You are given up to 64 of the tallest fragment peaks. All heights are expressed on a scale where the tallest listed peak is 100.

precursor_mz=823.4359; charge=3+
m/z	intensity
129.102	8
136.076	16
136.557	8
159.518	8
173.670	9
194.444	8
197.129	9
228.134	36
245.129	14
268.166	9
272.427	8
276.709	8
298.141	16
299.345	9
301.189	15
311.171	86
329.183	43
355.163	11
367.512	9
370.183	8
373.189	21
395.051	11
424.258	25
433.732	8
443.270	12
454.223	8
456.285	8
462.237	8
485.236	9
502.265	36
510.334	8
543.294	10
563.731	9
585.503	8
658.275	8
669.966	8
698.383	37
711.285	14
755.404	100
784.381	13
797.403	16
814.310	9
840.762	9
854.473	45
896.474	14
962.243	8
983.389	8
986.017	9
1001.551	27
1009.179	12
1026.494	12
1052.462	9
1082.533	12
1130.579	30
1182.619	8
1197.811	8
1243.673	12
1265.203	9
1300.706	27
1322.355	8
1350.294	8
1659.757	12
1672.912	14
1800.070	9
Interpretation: [+43.0058]-ALTLGPAEPFQGLEFVGPVPTER (90%)
Mods: carbamylation on the N-terminus; Calculated mass: 2467.2747 Da; Precursor mass error: +4.5 ppm; Explained intensity: 60%; Bonds covered: 10 of 22; Protein: Ras-related protein Rab-44 (RAB44, Q7Z6P3); Protein positions: 609-631; Neutral mass: 2467.286 Da; Residues the ladder does not order: A1-L2, L4-Q11, P18-V19, P20-R23
Fragment ions:
m/z 755.404: y7
m/z 311.171: b3-H2O
m/z 854.473: y8
m/z 329.183: b3
m/z 698.383: y6
m/z 228.134: b2
m/z 502.265: y4
m/z 1130.579: y10
m/z 1001.551: y9
m/z 1300.706: y12
m/z 424.258: b4-H2O
m/z 373.189: internal-PFQ
m/z 298.141: internal-PAE
m/z 301.189: a3
m/z 245.129: internal-PF
m/z 1243.673: y11
m/z 355.163: internal-GPAE
m/z 543.294: internal-PFQGL
m/z 197.129: internal-PV
m/z 485.236: y4-NH3
m/z 268.166: internal-LGP

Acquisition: Organism: Homo sapiens. Conditions of this sample: clinical group: histologically normal; time: adult; material: monocytes; extract: basic reversed-phase peptide fractionation; method: basic reversed-phase fractionation, LTQ Orbitrap Elite; fraction: 17. Digestion enzyme: trypsin. Spectra were acquired by HCD fragmentation.